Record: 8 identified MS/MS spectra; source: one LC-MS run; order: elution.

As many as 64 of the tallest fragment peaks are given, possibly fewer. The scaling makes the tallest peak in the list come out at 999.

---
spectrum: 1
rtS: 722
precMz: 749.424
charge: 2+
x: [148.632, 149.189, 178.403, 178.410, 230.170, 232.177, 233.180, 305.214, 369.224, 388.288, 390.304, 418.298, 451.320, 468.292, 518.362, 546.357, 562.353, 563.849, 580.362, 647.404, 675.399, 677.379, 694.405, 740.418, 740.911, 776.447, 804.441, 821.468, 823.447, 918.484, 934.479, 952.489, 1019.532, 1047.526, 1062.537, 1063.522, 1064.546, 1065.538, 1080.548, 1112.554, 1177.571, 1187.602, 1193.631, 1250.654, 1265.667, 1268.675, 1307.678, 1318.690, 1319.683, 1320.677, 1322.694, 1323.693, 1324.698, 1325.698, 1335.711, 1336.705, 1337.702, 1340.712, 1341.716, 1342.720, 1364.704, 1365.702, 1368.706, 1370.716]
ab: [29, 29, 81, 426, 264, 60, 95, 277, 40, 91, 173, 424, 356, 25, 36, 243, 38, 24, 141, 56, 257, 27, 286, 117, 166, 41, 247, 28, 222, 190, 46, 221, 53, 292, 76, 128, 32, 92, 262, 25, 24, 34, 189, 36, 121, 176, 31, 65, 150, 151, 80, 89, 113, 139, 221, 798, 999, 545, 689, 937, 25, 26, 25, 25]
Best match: [TMTpro]-LQEENEK[TMTpro], probability 0.99
Molecular formula: C52[13C]14H110N12[15N]4O22 | Backbone bonds with an ion: 6 of 6 | Order taken from the database: none
Fragment ions: {"451.320": "y1", "580.362": "y2", "694.405": "y3", "823.447": "y4", "952.489": "y5", "1080.548": "y6", "418.298": "b1", "546.357": "b2", "675.399": "b3", "804.441": "b4", "918.484": "b5", "1047.526": "b6", "562.353": "y2-H2O", "677.379": "y3-NH3", "934.479": "y5-H2O", "1062.537": "y6-H2O", "1063.522": "y6-NH3", "390.304": "a1", "518.362": "a2", "647.404": "a3", "776.447": "a4", "1019.532": "a6", "740.418": "p-H2O 2+", "740.911": "p-NH3 2+", "305.214": "cleaved tag"}

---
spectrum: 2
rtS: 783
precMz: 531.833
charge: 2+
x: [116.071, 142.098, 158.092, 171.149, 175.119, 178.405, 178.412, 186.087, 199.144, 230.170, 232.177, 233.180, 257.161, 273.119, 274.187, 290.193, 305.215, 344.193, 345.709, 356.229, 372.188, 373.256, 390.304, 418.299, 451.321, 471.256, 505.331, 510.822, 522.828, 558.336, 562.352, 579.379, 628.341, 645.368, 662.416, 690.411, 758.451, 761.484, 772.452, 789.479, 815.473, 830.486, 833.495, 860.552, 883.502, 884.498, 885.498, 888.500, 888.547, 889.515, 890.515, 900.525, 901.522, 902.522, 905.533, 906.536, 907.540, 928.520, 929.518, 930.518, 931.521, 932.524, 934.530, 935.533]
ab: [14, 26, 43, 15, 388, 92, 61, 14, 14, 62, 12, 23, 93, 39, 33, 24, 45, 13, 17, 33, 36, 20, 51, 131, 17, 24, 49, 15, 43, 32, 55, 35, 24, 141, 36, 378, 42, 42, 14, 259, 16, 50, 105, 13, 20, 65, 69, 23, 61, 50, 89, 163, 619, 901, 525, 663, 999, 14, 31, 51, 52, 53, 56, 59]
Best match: [TMTpro]-ISGQVVR, probability 0.99
Molecular formula: C40[13C]7H84N12[15N]2O13 | Backbone bonds with an ion: 6 of 6 | Order taken from the database: none
Fragment ions: {"175.119": "y1", "274.187": "y2", "373.256": "y3", "558.336": "y5", "645.368": "y6", "418.299": "b1", "505.331": "b2", "562.352": "b3", "690.411": "b4", "789.479": "b5", "888.547": "b6", "158.092": "y1-NH3", "257.161": "y2-NH3", "356.229": "y3-NH3", "628.341": "y6-NH3", "772.452": "b5-NH3", "390.304": "a1", "662.416": "a4", "761.484": "a5", "860.552": "a6", "522.828": "p-H2O 2+", "273.119": "int SGQ", "372.188": "int SGQV", "305.215": "cleaved tag"}

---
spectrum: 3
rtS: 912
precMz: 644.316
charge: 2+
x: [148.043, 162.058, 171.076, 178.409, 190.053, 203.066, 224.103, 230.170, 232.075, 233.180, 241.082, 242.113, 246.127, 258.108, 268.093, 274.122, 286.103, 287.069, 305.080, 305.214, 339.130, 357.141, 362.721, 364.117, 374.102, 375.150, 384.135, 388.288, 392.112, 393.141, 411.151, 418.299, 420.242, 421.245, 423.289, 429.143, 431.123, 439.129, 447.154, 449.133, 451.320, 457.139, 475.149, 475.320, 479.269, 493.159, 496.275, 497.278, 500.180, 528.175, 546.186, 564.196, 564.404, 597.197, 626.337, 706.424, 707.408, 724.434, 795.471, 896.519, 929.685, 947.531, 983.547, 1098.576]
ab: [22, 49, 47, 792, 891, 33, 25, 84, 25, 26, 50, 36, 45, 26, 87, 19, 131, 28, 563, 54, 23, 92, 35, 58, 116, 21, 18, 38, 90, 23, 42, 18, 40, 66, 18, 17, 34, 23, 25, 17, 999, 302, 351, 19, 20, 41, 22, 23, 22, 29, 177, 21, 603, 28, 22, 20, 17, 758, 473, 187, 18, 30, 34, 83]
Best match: [Acetyl]-M[Oxidation]DSTAC[Carbamidomethyl]LK[TMTpro], probability 0.99
Molecular formula: C46[13C]7H91N11[15N]2O19S2 | Backbone bonds with an ion: 7 of 7 | Order taken from the database: none
Fragment ions: {"451.320": "y1", "564.404": "y2", "724.434": "y3", "795.471": "y4", "896.519": "y5", "983.547": "y6", "1098.576": "y7", "190.053": "b1", "305.080": "b2", "392.112": "b3", "493.159": "b4", "564.196": "b5", "706.424": "y3-H2O", "707.408": "y3-NH3", "241.082": "b2-CH4SO", "287.069": "b2-H2O", "374.102": "b3-H2O", "475.149": "b4-H2O", "546.186": "b5-H2O", "162.058": "a1", "364.117": "a3", "203.066": "int DS", "232.075": "int AC[Carbamidomethyl]", "246.127": "int C[Carbamidomethyl]L-CO", "274.122": "int C[Carbamidomethyl]L", "375.150": "int DSTA", "305.214": "cleaved tag"}

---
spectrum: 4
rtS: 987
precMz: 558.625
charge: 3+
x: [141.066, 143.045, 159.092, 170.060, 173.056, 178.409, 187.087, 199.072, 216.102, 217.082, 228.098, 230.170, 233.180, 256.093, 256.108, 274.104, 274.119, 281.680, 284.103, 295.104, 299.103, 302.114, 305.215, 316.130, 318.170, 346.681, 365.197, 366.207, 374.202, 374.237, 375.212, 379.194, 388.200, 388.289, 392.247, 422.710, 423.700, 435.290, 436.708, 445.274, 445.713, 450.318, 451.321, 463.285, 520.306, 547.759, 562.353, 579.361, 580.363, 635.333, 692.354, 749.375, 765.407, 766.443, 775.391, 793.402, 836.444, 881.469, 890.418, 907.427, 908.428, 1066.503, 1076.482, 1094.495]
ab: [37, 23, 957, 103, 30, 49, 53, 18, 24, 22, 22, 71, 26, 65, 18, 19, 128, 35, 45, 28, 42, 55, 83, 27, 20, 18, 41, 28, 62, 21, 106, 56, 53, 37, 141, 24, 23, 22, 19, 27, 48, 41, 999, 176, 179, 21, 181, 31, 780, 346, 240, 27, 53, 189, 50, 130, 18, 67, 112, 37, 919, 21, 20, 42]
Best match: [TMTpro]-SAGDGTDWEK[TMTpro], probability 0.99
Molecular formula: C60[13C]14H114N14[15N]4O25 | Backbone bonds with an ion: 9 of 9 | Order taken from the database: none
Fragment ions: {"451.321": "y1", "580.363": "y2", "766.443": "y3", "881.469": "y4", "392.247": "b1", "463.285": "b2", "520.306": "b3", "635.333": "b4", "692.354": "b5", "793.402": "b6", "908.428": "b7", "562.353": "y2-H2O", "281.680": "y2-H2O 2+", "375.212": "y3-NH3 2+", "445.274": "b2-H2O", "775.391": "b6-H2O", "890.418": "b7-H2O", "435.290": "a2", "765.407": "a6", "173.056": "int GD", "199.072": "int TD-H2O", "217.082": "int TD", "256.093": "int DGT-H2O", "274.104": "int DGT", "274.119": "int DW-CO", "302.114": "int DW", "316.130": "int WE", "159.092": "Imm-W", "305.215": "cleaved tag"}

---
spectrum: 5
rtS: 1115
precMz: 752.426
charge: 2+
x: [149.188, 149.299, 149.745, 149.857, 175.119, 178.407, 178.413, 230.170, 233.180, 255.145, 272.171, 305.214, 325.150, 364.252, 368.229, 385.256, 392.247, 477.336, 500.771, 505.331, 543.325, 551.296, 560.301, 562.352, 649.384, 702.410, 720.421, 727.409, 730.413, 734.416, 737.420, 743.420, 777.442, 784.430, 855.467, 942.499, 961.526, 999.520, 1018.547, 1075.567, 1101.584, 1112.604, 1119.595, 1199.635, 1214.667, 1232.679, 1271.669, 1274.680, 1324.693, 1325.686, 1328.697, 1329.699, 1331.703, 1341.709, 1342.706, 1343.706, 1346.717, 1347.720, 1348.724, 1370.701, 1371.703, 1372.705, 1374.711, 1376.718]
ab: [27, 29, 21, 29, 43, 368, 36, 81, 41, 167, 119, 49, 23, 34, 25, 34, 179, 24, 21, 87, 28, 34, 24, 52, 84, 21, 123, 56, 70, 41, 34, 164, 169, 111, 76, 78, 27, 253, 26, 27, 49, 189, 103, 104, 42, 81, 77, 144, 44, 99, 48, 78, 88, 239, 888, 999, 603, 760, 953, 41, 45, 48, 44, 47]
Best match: [TMTpro]-SLGSAGPSGTLPR, probability 0.99
Molecular formula: C58[13C]7H111N17[15N]2O21 | Backbone bonds with an ion: 11 of 12 | Order taken from the database: P7-S8
Fragment ions: {"175.119": "y1", "272.171": "y2", "385.256": "y3", "543.325": "y5", "727.409": "y7", "784.430": "y8", "855.467": "y9", "942.499": "y10", "999.520": "y11", "1112.604": "y12", "392.247": "b1", "505.331": "b2", "562.352": "b3", "649.384": "b4", "720.421": "b5", "777.442": "b6", "961.526": "b8", "1018.547": "b9", "1119.595": "b10", "1232.679": "b11", "255.145": "y2-NH3", "368.229": "y3-NH3", "702.410": "b5-H2O", "1101.584": "b10-H2O", "1214.667": "b11-H2O", "364.252": "a1", "477.336": "a2", "743.420": "p-H2O 2+", "305.214": "cleaved tag"}

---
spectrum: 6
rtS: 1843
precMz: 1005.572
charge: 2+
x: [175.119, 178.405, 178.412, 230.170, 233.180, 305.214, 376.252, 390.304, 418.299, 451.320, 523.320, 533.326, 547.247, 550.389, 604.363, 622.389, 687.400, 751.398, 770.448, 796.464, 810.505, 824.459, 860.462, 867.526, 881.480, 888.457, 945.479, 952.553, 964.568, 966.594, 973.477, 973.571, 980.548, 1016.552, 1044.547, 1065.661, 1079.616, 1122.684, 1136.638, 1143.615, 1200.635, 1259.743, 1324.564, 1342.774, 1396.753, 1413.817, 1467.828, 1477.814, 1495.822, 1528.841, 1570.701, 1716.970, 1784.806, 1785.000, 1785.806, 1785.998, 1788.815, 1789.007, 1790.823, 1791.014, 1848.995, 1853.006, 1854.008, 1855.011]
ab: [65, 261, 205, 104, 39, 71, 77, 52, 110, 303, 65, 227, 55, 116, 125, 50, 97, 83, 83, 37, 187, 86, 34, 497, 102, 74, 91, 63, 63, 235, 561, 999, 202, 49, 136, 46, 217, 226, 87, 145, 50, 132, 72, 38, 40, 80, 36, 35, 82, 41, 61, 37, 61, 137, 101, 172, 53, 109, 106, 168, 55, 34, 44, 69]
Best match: [TMTpro]-IDAM[Oxidation]HGVVGPYVK[TMTpro], probability 0.99
Molecular formula: C79[13C]14H150N18[15N]4O24S | Backbone bonds with an ion: 11 of 12 | Order taken from the database: P10-Y11
Fragment ions: {"451.320": "y1", "550.389": "y2", "810.505": "y4", "867.526": "y5", "966.594": "y6", "1065.661": "y7", "1122.684": "y8", "1259.743": "y9", "1477.814": "y11", "418.299": "b1", "533.326": "b2", "604.363": "b3", "751.398": "b4", "888.457": "b5", "945.479": "b6", "1044.547": "b7", "1143.615": "b8", "1200.635": "b9", "1342.774": "y10-CH4SO", "1413.817": "y11-CH4SO", "1528.841": "y12-CH4SO", "687.400": "b4-CH4SO", "824.459": "b5-CH4SO", "881.480": "b6-CH4SO", "980.548": "b7-CH4SO", "1079.616": "b8-CH4SO", "1136.638": "b9-CH4SO", "1396.753": "b11-CH4SO", "1495.822": "b12-CH4SO", "390.304": "a1", "860.462": "a5", "1016.552": "a7", "973.571": "p-CH4SO 2+", "305.214": "cleaved tag"}

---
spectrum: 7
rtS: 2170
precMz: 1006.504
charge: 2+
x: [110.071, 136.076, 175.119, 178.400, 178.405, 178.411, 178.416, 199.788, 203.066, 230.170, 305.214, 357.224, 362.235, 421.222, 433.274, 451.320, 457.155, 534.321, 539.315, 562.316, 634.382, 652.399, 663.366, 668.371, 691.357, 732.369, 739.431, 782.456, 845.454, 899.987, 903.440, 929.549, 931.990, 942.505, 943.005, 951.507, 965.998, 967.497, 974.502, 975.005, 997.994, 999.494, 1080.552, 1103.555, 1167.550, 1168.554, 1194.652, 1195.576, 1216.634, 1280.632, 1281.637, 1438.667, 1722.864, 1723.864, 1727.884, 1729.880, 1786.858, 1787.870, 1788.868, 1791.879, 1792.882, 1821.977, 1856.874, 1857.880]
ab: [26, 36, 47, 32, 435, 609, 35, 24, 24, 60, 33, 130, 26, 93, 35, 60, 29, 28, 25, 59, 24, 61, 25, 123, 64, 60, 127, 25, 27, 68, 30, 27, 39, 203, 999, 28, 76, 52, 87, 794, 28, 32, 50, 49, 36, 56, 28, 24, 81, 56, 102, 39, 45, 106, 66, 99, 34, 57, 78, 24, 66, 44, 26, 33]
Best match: [TMTpro]-GAEEM[Oxidation]ETVIPVDVM[Oxidation]R, probability 0.90
Molecular formula: C78[13C]7H143N19[15N]2O30S2 | Backbone bonds with an ion: 8 of 14 | Order taken from the database: M5-V8, P10-D12, V13-M14
Fragment ions: {"175.119": "y1", "421.222": "y3", "732.369": "y6", "845.454": "y7", "362.235": "b1", "433.274": "b2", "562.316": "b3", "691.357": "b4", "1167.550": "b8", "1280.632": "b9", "357.224": "y3-CH4SO", "668.371": "y6-CH4SO", "903.440": "b6-CH4SO", "1103.555": "b8-CH4SO", "1216.634": "b9-CH4SO", "534.321": "a3", "663.366": "a4", "974.502": "p-CH4SO 2+", "997.994": "p-NH3 2+", "305.214": "cleaved tag"}

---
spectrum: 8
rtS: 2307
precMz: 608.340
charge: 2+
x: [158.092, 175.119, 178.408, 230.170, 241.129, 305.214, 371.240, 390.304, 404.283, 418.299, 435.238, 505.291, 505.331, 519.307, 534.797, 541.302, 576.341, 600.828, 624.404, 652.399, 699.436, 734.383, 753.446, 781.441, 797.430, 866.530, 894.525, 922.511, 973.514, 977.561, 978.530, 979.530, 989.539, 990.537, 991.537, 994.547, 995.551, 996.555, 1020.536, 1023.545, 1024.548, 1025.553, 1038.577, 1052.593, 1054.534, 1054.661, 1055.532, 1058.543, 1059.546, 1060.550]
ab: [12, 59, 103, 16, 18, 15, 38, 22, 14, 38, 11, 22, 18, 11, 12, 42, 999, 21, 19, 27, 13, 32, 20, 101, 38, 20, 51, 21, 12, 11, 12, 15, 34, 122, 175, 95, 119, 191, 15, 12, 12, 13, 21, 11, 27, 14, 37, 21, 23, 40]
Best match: [TMTpro]-ISFELM[Oxidation]R, probability 0.90
Molecular formula: C48[13C]7H91N11[15N]2O15S | Backbone bonds with an ion: 6 of 6 | Order taken from the database: none
Fragment ions: {"175.119": "y1", "435.238": "y3", "418.299": "b1", "505.331": "b2", "652.399": "b3", "781.441": "b4", "894.525": "b5", "158.092": "y1-NH3", "371.240": "y3-CH4SO", "734.383": "y6-CH4SO", "977.561": "b6-CH4SO", "1023.545": "b6-H2O", "390.304": "a1", "624.404": "a3", "753.446": "a4", "866.530": "a5", "576.341": "p-CH4SO 2+", "305.214": "cleaved tag", "1024.548": "b6-H2O isotope", "1025.553": "b6-H2O 2nd isotope"}

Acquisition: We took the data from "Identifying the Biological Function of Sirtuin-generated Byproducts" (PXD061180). Origin (species): Homo sapiens. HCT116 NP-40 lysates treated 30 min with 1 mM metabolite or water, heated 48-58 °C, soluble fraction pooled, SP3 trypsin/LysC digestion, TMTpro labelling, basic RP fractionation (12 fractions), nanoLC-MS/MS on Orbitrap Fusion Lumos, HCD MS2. The sample: strain: HCT116; material: cell lysate; extract: soluble fraction after 48-58 °C heat gradient; multiplexed treatments: water control, O-acetyl-ADP-ribose, ADP-ribose, nicotinamide, NAD, AMP (1 mM each). The proteins had been digested by trypsin. Peptides were fragmented with HCD and the spectra were recorded on Orbitrap Fusion Lumos.